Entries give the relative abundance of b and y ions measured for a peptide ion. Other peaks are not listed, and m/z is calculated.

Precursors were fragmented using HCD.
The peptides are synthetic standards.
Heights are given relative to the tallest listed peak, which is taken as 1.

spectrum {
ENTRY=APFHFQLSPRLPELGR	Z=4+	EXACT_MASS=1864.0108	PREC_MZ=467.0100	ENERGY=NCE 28
n	m/z (Th)	intensity	label
1	169.097	0.04	b2
2	173.116	0.01	y3++
3	175.119	0.01	y1
4	227.116	0.01	b4++
5	232.140	0.02	y2
6	300.650	0.01	b5++
7	313.191	0.02	y8+++
8	316.166	0.01	b3
9	342.201	0.01	y9+++
10	345.224	0.06	y3
11	364.679	0.05	b6++
12	379.896	0.01	y10+++
13	421.221	0.02	b7++
14	422.582	0.01	y11+++
15	453.224	0.03	b4
16	464.737	0.02	b8++
17	469.283	0.54	y8++
18	471.605	0.03	y12+++
19	474.267	0.01	y4
20	512.799	0.37	y9++
21	517.291	0.30	y13+++
22	564.307	0.01	b15+++
23	566.314	0.64	y14+++
24	569.341	0.40	y10++
25	571.320	0.02	y5
26	591.314	0.01	b10++
27	598.665	1.00	y15+++
28	600.293	0.01	b5
29	633.370	0.11	y11++
30	647.856	0.01	b11++
31	684.404	0.01	y6
32	706.904	0.24	y12++
33	728.352	0.04	b6
34	760.904	0.01	b13++
35	775.434	0.08	y13++
36	841.436	0.01	b7
37	848.968	0.02	y14++
}

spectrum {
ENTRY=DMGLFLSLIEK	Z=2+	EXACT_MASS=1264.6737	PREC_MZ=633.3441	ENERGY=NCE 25
n	m/z (Th)	intensity	label
1	147.113	0.07	y1
2	247.075	0.25	b2
3	276.155	0.02	y2
4	304.096	0.63	b3
5	389.239	0.14	y3
6	417.180	0.26	b4
7	425.258	0.02	y7++
8	502.324	0.10	y4
9	564.249	0.10	b5
10	589.356	0.38	y5
11	677.333	0.09	b6
12	702.440	0.38	y6
13	764.365	0.03	b7
14	849.508	1.00	y7
15	877.449	0.03	b8
16	962.592	0.10	y8
17	990.533	0.02	b9
18	1019.614	0.83	y9
}

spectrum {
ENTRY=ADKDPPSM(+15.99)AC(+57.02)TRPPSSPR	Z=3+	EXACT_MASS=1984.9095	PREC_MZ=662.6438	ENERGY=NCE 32
n	m/z (Th)	intensity	label
1	175.119	0.01	y1
2	187.071	0.02	b2
3	315.166	0.03	b3
4	430.193	0.32	b4
5	527.246	0.02	b5
6	564.783	0.02	y10++
7	640.341	0.04	y6
8	681.816	0.02	y12++
9	722.321	0.01	b13++
10	730.343	0.12	y13++
11	770.848	0.04	b14++
12	778.869	1.00	y14++
13	836.383	0.10	y15++
14	897.490	0.01	y8
}

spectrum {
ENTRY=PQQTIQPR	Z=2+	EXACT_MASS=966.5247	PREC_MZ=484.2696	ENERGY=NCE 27
n	m/z (Th)	intensity	label
1	175.119	0.03	y1
2	226.119	0.56	b2
3	272.172	0.17	y2
4	354.177	0.16	b3
5	371.714	0.01	y6++
6	400.230	0.17	y3
7	435.743	0.12	y7++
8	455.225	0.04	b4
9	513.314	0.11	y4
10	568.309	0.01	b5
11	614.362	0.32	y5
12	696.367	0.04	b6
13	742.421	1.00	y6
14	870.479	0.20	y7
}

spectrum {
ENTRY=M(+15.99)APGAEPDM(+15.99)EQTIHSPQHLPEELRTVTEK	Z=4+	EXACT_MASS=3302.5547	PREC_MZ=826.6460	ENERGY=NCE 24
n	m/z (Th)	intensity	label
1	219.080	0.33	b2
2	444.191	0.04	b5
3	573.234	0.05	b6
4	601.325	0.03	y10++
5	634.334	0.03	y16+++
6	663.953	0.02	b18+++
7	838.952	0.08	y14++
8	840.423	0.05	y21+++
9	882.468	0.07	y15++
10	911.117	0.28	y23+++
11	943.437	0.08	b25+++
12	950.997	0.06	y16++
13	954.131	0.05	y24+++
14	976.460	0.03	b26+++
15	977.810	0.05	y25+++
16	996.817	0.09	y26+++
17	1029.168	1.00	y27+++
18	1051.967	0.03	b19++
19	1201.642	0.08	y10
20	1366.171	0.05	y23++
}

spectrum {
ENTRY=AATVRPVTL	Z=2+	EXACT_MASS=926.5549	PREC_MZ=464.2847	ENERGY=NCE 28
n	m/z (Th)	intensity	label
1	132.102	1.00	y1
2	143.081	0.24	b2
3	233.150	0.39	y2
4	244.129	0.08	b3
5	398.737	0.10	b8++
6	428.766	0.28	y8++
7	429.271	0.10	y4
8	499.299	0.15	b5
9	585.372	0.33	y5
10	684.440	0.33	y6
11	695.420	0.25	b7
12	785.488	0.85	y7
13	796.468	0.25	b8
14	856.525	0.14	y8
}

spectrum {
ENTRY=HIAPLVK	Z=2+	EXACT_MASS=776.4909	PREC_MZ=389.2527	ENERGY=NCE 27
n	m/z (Th)	intensity	label
1	147.113	1.00	y1
2	246.181	0.12	y2
3	251.150	0.47	b2
4	322.187	0.20	b3
5	527.355	0.33	y5
6	532.324	0.31	b5
7	631.393	0.20	b6
8	640.439	0.21	y6
}

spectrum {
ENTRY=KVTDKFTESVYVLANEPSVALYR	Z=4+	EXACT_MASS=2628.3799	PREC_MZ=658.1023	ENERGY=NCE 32
n	m/z (Th)	intensity	label
1	175.119	0.09	y1
2	228.171	0.03	b2
3	329.218	0.02	b3
4	338.182	0.07	y2
5	403.232	0.39	y7++
6	444.245	0.03	b4
7	451.266	0.12	y3
8	475.253	0.01	b8++
9	518.769	0.02	b9++
10	522.303	0.36	y4
11	560.293	0.02	y10++
12	568.303	0.08	b10++
13	572.340	0.03	b5
14	608.984	0.03	b16+++
15	621.372	0.15	y5
16	641.335	0.08	b17+++
17	649.835	0.25	b11++
18	666.370	0.01	y12++
19	699.369	0.29	b12++
20	708.404	0.31	y6
21	719.409	0.03	b6
22	729.388	0.01	y19+++
23	755.911	0.11	b13++
24	791.430	0.06	b14++
25	805.457	1.00	y7
26	820.456	0.02	b7
27	834.436	0.01	y22+++
28	848.451	0.04	b15++
29	905.473	0.01	y16++
30	912.973	0.04	b16++
31	934.499	0.07	y8
32	949.499	0.03	b8
33	1036.531	0.02	b9
34	1048.542	0.08	y9
35	1119.579	0.04	y10
36	1135.599	0.05	b10
37	1298.663	0.04	b11
38	1397.731	0.04	b12
}

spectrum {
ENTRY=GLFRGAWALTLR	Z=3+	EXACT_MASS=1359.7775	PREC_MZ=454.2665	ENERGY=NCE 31
n	m/z (Th)	intensity	label
1	171.113	0.08	b2
2	175.119	0.29	y1
3	195.129	0.01	y3++
4	251.671	0.05	y4++
5	288.203	0.17	y2
6	389.251	0.94	y3
7	394.714	0.05	b7++
8	430.232	0.09	b8++
9	474.282	0.06	b4
10	502.335	0.95	y4
11	522.309	0.06	y9++
12	531.304	0.04	b5
13	573.372	0.69	y5
14	595.843	1.00	y10++
15	602.341	0.37	b6
16	652.385	0.01	y11++
17	759.451	0.08	y6
18	788.420	0.29	b7
19	859.457	0.36	b8
20	887.510	0.03	y8
21	972.541	0.02	b9
}